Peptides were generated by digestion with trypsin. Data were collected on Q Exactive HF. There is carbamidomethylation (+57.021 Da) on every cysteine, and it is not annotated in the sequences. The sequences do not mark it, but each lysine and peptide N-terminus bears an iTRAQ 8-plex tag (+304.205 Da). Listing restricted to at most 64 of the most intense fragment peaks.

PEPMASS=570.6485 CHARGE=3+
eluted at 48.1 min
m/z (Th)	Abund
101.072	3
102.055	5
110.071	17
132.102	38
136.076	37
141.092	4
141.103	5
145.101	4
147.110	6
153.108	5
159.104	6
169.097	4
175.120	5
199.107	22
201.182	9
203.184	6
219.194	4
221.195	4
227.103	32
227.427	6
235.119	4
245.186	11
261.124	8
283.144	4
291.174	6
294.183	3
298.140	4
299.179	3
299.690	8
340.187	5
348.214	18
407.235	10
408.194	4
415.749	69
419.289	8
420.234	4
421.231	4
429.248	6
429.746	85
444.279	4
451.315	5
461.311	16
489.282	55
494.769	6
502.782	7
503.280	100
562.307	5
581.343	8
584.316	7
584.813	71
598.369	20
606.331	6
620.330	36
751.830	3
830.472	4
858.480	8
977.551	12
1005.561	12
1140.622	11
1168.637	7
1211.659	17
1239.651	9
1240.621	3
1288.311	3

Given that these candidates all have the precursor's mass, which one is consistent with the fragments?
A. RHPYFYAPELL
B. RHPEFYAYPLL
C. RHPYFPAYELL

A, which is RHPYFYAPELL.

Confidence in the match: very strong, 99%
Assignments: imm E at 102.055; imm H at 110.071; y1 at 132.102; imm Y at 136.076; int. AP-CO at 141.103; int. AP at 169.097; int. PE-CO at 199.107; int. PE at 227.103; int. HP at 235.119; y2 at 245.186; int. PY at 261.124; b2-NH3²⁺ at 291.174; int. APE at 298.140; b2²⁺ at 299.690; int. PEL at 340.187; b3²⁺ at 348.214; b4-NH3²⁺ at 421.231; b4²⁺ at 429.746; b1 at 461.311; b5-NH3²⁺ at 494.769; b5²⁺ at 503.280; b2-NH3 at 581.343; b6²⁺ at 584.813; b2 at 598.369; b7²⁺ at 620.330; b4 at 858.480; b5 at 1005.561; a7 at 1211.659; b7 at 1239.651